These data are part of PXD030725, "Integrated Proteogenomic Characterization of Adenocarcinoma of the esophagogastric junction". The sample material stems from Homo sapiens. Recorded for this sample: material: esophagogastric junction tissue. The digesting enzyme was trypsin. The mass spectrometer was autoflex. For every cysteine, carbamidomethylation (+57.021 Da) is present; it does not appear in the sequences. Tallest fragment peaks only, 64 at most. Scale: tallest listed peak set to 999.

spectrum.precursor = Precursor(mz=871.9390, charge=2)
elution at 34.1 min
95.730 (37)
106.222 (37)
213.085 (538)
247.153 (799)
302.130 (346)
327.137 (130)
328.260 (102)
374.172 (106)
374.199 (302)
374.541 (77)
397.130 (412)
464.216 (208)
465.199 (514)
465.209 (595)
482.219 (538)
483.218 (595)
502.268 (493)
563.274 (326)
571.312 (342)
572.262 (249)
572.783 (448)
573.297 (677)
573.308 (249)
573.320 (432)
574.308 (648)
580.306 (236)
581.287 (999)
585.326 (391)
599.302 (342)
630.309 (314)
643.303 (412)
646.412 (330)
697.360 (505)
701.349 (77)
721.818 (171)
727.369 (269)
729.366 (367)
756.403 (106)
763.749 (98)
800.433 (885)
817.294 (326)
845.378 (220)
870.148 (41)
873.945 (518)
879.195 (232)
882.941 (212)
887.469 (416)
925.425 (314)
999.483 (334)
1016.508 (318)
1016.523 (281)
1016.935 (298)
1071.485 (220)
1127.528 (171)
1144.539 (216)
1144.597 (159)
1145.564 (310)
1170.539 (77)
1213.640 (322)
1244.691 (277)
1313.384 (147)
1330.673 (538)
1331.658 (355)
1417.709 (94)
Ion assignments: 213.085 is b_2, 482.219 is b_5-H2O, 502.268 is y_4, 572.783 is y_10++, 573.308 is y_5, 581.287 is b_6-H2O, 599.302 is b_6, 727.369 is b_7, 800.433 is y_7, 887.469 is y_8, 925.425 is b_9-H2O, 999.483 is y_9-NH3, 1016.508 is y_9, 1071.485 is b_10, 1127.528 is y_10-NH3, 1330.673 is y_12, 1417.709 is y_13
Suggested sequence: [+26.0157]-DALSSVQESQVAQQAR
Confidence: 85%
Calculated mass: 1741.8595 Da; Mass error: +2.3 ppm; Share of listed intensity explained: 34%; Backbone bonds with an ion: 10 of 15; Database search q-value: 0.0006; Observed mass: 1741.863 Da; Order not fixed by the main ion series: D1-A2, S5-V6, Q13-R16